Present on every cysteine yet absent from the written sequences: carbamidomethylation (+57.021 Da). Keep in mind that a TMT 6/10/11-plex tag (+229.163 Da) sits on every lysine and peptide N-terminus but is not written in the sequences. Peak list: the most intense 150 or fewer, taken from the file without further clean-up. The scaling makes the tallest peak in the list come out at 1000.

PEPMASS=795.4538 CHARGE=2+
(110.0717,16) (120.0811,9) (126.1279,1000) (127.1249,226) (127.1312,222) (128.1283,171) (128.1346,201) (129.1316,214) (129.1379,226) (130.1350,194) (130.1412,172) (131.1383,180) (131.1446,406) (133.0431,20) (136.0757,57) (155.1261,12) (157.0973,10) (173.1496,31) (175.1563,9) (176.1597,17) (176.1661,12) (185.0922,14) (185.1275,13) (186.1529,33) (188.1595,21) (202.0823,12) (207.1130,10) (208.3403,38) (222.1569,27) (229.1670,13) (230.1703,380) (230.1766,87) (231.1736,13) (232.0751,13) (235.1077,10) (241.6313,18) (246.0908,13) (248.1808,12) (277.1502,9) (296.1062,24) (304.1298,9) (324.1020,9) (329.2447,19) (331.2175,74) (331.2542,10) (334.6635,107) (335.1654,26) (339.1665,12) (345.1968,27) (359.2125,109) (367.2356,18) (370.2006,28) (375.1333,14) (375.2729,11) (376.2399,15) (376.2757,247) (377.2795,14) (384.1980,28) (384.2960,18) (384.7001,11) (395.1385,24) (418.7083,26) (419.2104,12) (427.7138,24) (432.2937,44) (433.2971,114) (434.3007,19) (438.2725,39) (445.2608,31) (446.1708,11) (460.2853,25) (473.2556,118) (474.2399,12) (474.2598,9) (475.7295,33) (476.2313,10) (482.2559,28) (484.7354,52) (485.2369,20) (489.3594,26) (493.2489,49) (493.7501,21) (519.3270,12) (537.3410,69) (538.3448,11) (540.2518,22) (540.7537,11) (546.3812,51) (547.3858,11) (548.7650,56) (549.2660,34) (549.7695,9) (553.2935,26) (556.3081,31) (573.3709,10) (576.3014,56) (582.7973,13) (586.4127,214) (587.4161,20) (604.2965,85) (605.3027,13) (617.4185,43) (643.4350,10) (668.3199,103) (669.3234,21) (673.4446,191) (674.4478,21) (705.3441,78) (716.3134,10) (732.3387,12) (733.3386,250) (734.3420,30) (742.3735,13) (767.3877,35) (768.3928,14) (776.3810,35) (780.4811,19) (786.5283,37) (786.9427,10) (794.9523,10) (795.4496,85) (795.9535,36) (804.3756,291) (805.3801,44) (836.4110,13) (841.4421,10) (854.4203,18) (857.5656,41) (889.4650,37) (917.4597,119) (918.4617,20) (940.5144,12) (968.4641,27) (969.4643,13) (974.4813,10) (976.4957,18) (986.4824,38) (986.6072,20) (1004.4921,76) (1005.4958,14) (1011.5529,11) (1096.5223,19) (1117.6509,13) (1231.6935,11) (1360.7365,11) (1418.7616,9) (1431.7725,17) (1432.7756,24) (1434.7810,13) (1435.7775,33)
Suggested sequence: ENMEAISPLK [confident]
Elemental formula: C64[13C]8H122N14[15N]2O21S
Mass error: +1.9 ppm
Explained intensity: 73%
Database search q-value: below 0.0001
Source protein: Actin-like protein 6A (ACTL6A, O96019)
Location: 80-89
Explained peaks: {"126.1279": "reporter ion", "127.1249": "reporter ion", "127.1312": "reporter ion", "128.1283": "reporter ion", "128.1346": "reporter ion", "129.1316": "reporter ion", "129.1379": "reporter ion", "130.1350": "reporter ion", "130.1412": "reporter ion", "131.1383": "reporter ion", "131.1446": "reporter ion", "157.0973": "SP-CO internal", "185.0922": "SP internal", "185.1275": "AI internal", "230.1703": "cleaved tag", "231.1736": "cleaved tag 13C", "246.0908": "NM internal", "331.2175": "a1", "359.2125": "b1", "375.1333": "NME internal", "376.2757": "y1", "377.2795": "y1 13C", "445.2608": "a2", "446.1708": "NMEA internal", "473.2556": "b2", "474.2598": "b2 13C", "489.3594": "y2", "576.3014": "a3", "586.4127": "y3", "587.4161": "y3 13C", "604.2965": "b3", "605.3027": "b3 13C", "673.4446": "y4", "674.4478": "y4 13C", "705.3441": "a4", "716.3134": "b4-NH3", "733.3386": "b4", "734.3420": "b4 13C", "776.3810": "a5", "786.5283": "y5", "786.9427": "precursor-NH3++", "795.4496": "precursor++", "795.9535": "precursor++ 13C", "804.3756": "b5", "805.3801": "b5 13C", "857.5656": "y6", "889.4650": "a6", "917.4597": "b6", "918.4617": "b6 13C", "976.4957": "a7", "986.4824": "b7-H2O", "986.6072": "y7", "1004.4921": "b7", "1005.4958": "b7 13C", "1117.6509": "y8", "1231.6935": "y9"}

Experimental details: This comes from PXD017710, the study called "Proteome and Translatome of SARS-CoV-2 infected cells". The sample was obtained from Homo sapiens. Recorded for this sample: run type: fraction series; material: cells; fraction: 4. Cleaved with trypsin. Data were collected with HCD fragmentation on Q Exactive HF.